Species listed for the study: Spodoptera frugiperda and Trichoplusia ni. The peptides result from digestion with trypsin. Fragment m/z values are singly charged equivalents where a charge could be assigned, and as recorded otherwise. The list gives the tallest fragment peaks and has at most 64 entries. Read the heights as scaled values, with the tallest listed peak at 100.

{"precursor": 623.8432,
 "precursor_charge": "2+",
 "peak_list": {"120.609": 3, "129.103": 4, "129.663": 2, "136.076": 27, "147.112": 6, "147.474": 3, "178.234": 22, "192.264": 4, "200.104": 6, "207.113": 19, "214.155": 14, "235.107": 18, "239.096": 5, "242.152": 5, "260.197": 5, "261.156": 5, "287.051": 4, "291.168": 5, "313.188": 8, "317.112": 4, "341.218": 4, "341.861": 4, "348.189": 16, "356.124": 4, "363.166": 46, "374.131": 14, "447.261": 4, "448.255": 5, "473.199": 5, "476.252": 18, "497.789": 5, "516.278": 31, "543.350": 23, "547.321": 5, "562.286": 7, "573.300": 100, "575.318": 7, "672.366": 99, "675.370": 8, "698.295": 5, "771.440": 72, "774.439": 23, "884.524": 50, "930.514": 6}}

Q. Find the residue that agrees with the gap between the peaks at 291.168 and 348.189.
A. Gap of 57.021 observed, consistent with residue mass 57.021 for glycine (G).

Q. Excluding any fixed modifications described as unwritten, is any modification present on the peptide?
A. None.

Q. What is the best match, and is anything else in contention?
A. YAQLVVGPAGSGK
ID confidence: high

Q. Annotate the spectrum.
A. y1 (147.112), y3 (291.168), y4 (348.189), y6 (516.278), y7 (573.300), y8 (672.366), y9 (771.440), y10 (884.524), b2 (235.107), b3 (363.166), b4 (476.252), b5 (575.318), y1-H2O (129.103), y11-H2O++ (497.789), a2 (207.113), a4 (448.255), a5 (547.321), int AQ (200.104), int QL-CO (214.155), int QL (242.152), int AQL (313.188), int QLV (341.218), Imm-Y (136.076)

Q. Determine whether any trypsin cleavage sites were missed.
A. Zero missed sites.

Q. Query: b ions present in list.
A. b2, b3, b4 and b5.

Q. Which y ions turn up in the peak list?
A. y1, y3, y4, y6, y7, y8, y9 and y10.

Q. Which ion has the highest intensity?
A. That peak, m/z 573.300, is y7: the last 7 residues (GPAGSGK), charge 1+.